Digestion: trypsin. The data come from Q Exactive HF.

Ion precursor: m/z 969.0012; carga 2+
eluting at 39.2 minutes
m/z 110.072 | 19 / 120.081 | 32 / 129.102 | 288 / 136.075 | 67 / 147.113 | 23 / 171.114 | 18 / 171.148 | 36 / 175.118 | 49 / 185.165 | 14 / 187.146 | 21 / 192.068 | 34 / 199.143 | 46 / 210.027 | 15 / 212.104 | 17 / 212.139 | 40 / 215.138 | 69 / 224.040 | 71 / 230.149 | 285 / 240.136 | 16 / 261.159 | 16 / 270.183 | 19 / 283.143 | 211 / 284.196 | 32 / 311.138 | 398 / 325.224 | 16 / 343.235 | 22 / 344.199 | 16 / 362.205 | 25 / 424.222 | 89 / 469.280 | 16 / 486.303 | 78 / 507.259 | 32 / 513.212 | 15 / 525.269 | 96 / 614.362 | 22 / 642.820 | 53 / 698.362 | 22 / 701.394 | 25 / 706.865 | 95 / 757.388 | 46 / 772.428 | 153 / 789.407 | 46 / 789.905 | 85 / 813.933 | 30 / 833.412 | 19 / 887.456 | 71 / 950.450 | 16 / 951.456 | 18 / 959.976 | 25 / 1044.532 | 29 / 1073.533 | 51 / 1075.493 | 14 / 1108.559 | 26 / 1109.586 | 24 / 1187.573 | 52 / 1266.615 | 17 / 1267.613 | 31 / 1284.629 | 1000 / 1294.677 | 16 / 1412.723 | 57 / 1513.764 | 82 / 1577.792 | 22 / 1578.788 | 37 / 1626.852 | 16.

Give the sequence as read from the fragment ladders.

The precursor is at m/z 969.0012, its charge is 2+, and its neutral mass is 1935.988 Da.

y series, C-terminal residue first, counted from water plus a proton (19.018):
y1 175.118: +156.100 = R
y(n) 486.303: +311.185 = a stretch of undetermined residues
y(n) 614.362: +128.059 = Q
y(n) 701.394: +87.032 = S
y(n) 772.428: +71.034 = A
y(n) 887.456: +115.028 = D
y(n) 1073.533: +186.077 = W
y(n) 1187.573: +114.040 = N
y(n) 1284.629: +97.056 = P
y(n) 1412.723: +128.094 = K
y(n) 1513.764: +101.041 = T
y(n) 1626.852: +113.088 = L/I
What remains between the final y ion and the whole peptide (MH+)? 310.14 = perhaps F + Y (order unknown)

b series read N-terminus first; origin at a proton (1.007):
b2 311.138: +310.131 = perhaps F + Y (order unknown)
b3 424.222: +113.084 = L/I
b4 525.269: +101.047 = T

What the steps support is <310.131>LTKPNWDASQ<311.185>R; they leave the rest open. L = Leu or Ile.

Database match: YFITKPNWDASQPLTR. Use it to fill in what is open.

310.131 Da is YF, whose residues add up to 310.132.
311.185 Da is PLT, whose residues add up to 311.185.
Total: 1935.984 Da calculated, 1935.988 Da from the precursor.

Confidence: very strong
Peak identities:
175.118 y(1) +R
486.303 y(4) +PLT
614.362 y(5) +Q
701.394 y(6) +S
772.428 y(7) +A
887.456 y(8) +D
1073.533 y(9) +W
1187.573 y(10) +N
1284.629 y(11) +P
642.820 y(11) 2+
1412.723 y(12) +K
706.865 y(12) 2+
1513.764 y(13) +T
757.388 y(13) 2+
1626.852 y(14) +I
813.933 y(14) 2+
311.138 b(2) +YF
424.222 b(3) +I
525.269 b(4) +T
469.280 y(4)-NH3
1266.615 y(11)-H2O
1267.613 y(11)-NH3
507.259 b(4)-H2O
283.143 a(2)
187.146 int(IT-CO)
212.104 int(PN)
212.139 int(TK-H2O)
215.138 int(IT)
230.149 int(TK)
261.159 int(FI)
325.224 int(ITK-H2O)
343.235 int(ITK)
362.205 int(FIT)
120.081 F immonium
136.075 Y immonium